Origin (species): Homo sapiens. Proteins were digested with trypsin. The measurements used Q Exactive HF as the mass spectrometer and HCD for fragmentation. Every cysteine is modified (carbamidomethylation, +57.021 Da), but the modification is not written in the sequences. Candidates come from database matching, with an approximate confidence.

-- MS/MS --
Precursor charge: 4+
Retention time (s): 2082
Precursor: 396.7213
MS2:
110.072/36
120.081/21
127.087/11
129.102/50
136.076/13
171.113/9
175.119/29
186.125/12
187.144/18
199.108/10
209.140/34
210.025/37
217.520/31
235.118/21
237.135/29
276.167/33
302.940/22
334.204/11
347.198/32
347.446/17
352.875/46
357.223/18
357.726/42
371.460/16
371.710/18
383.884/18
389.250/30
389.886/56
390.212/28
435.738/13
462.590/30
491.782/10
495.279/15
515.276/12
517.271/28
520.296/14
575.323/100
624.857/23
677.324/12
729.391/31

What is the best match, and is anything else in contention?
1. TPHVPYRESKLTR	0.99

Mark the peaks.
110.072 Imm-H, 136.076 Imm-Y, 171.113 a2, 175.119 y1, 186.125 y3-H2O++, 199.108 b2, 276.167 y2, 347.198 y11++++, 347.446 y11++++ 13C, 371.460 y12++++, 371.710 y12++++ 13C, 383.884 y9+++, 389.250 y3, 462.590 y11+++, 575.323 y9++, 624.857 y10++